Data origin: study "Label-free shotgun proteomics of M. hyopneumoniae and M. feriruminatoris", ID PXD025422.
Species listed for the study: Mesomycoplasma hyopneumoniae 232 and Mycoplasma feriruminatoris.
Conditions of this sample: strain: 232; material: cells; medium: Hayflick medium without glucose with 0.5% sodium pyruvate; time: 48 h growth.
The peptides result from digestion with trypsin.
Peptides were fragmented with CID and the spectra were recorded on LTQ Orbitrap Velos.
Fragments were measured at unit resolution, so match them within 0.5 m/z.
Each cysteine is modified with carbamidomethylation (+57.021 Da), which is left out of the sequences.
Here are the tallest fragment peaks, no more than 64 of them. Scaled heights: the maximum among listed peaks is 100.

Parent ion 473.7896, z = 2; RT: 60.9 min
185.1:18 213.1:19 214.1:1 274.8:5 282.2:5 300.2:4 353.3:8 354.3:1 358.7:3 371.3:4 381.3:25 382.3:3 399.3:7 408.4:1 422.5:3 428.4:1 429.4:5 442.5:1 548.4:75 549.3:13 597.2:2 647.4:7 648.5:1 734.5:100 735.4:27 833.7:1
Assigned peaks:
548.4 → y4
274.8 → y4^2
647.4 → y5 +V
734.5 → y6 +S
213.1 → b2 +LV
300.2 → b3 +S
399.3 → b4 +V
282.2 → b3-H2O
381.3 → b4-H2O
185.1 → a2
371.3 → a4
382.3 → b4-H2O M+1
549.3 → y4 M+1
648.5 → y5 M+1
735.4 → y6 M+1
Call: LVSVPIYR (99%)
Modified residues: none; Elemental formula: C45H75N11O11; Calculated monoisotopic mass: 945.5648 Da; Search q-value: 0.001; Protein: Small ribosomal subunit protein uS5 (rpsE, Q601J7); Precursor neutral mass: 945.565 Da